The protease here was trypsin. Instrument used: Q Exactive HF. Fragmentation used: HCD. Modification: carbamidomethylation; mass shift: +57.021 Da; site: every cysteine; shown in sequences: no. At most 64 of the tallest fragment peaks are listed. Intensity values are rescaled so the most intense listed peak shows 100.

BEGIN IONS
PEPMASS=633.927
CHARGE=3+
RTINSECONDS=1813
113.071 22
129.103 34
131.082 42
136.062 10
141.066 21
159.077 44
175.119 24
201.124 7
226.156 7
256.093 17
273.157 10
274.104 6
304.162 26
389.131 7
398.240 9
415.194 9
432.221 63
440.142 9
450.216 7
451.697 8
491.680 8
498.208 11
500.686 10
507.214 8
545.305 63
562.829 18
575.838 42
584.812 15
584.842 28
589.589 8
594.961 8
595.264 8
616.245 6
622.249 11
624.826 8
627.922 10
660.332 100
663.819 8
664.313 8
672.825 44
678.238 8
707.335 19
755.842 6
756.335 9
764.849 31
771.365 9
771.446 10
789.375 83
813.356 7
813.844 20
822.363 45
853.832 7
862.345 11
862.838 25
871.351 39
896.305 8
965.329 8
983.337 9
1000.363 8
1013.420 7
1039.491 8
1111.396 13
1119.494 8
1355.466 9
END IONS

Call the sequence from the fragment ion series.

With m/z 633.927 and charge 3+, the precursor has a neutral mass of 1898.759 Da.

Series: y; read from: C-terminus; start: water plus a proton (19.018):
y1 175.119: +156.101 = R
y2 304.162: +129.043 = E
y3 432.221: +128.059 = Q
y4 545.305: +113.084 = L/I
y5 660.332: +115.027 = D
y6 789.375: +129.043 = E
y(n) 1119.494: +330.119 = a stretch of undetermined residues
From the final y ion to the full peptide (MH+): 780.27 = a stretch of undetermined residues

b ions in order from the N-terminus, measured from a proton (1.007):
b2 159.077: +158.070 = maybe A + S, or G + T; order not shown
b3 274.104: +115.027 = D
b4 389.131: +115.027 = D
b(n) 896.305: +507.174 = a stretch of undetermined residues
b(n) 983.337: +87.032 = S
b(n) 1111.396: +128.059 = Q
b(n) 1355.466: +244.070 = maybe D + E, or M(+15.99) + P; order not shown

Between the cleavages of b 389.131 and y 1119.494, by the precursor mass: 392.15 = a stretch of undetermined residues
Between the cleavages of b 896.305 and y 1119.494, by the precursor mass: 115.03 = D

Reading, N- to C-terminus: {158.070}DD{392.15}DSQEDLQER (unresolved stretches are given as masses). L = Leu or Ile.

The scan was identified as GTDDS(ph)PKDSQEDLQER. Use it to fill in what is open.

- GT: calculated 158.069, observed 158.070
- S(ph)PK: calculated 392.146, observed 392.15
Calculated mass 1898.753 Da; observed 1898.759 Da.

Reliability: confident
Interpreted peaks: 175.12: y1, 304.16: y2, 432.22: y3, 545.31: y4, 273.16: y4^2, 660.33: y5, 789.38: y6, 1119.49: y9, 672.83: y11^2, 813.84: y13^2, 871.35: y14^2, 159.08: b2, 274.10: b3, 389.13: b4, 896.31: b8, 983.34: b9, 1111.40: b10, 1355.47: b12, 678.24: b12^2, 415.19: y3-NH3, 771.37: y6-H2O, 450.22: y7-H2O^2, 663.82: y11-H2O^2, 664.31: y11-NH3^2, 707.34: y12-H3PO4^2, 764.85: y13-H3PO4^2, 822.36: y14-H3PO4^2, 862.35: y14-H2O^2, 862.84: y14-NH3^2, 141.07: b2-H2O, 256.09: b3-H2O, 440.14: b8-NH3^2, 965.33: b9-H2O, 1013.42: b10-H3PO4, 507.21: b10-H3PO4^2, 131.08: a2, 627.92: precursor-H2O^3, 226.16: int(PK)